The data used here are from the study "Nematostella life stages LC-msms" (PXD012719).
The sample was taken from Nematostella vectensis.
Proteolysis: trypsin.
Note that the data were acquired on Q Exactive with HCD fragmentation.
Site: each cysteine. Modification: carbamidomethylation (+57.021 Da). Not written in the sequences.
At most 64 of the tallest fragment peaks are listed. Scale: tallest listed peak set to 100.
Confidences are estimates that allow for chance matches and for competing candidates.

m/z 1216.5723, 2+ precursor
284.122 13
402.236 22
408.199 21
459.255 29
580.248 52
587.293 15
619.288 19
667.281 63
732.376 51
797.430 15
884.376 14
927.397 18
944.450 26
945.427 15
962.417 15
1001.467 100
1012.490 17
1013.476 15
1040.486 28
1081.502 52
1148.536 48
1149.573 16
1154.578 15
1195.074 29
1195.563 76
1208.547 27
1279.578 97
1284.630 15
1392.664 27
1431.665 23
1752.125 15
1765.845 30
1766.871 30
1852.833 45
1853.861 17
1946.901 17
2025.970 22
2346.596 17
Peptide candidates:
1. [Carbamyl]-NLHGDSPYLIMFGPDICGPGTK (very likely)
Molecular formula: C107H162N28O33S2; Theoretical neutral mass: 2431.1301 Da; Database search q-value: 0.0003; From protein: Calreticulin (NEMVEDRAFT_v1g61368, A7RK57); Location: 92-113; Protein's organism: Nematostella vectensis; Observed mass: 2431.130 Da; Residues whose order the peaks leave open: N1-L2, G4-D5, P7-Y8, P14-D15, P19-K22
Ion assignments:
y4 402.24
b3 408.20
y5 459.26
b5 580.25
y6 619.29
b6 667.28
y7 732.38
b8 927.40
y9 944.45
y10 1001.47
a9 1012.49
b9 1040.49
y20++ 1081.50
y11 1148.54
y12 1279.58
y13 1392.66
b12 1431.67
y16 1765.85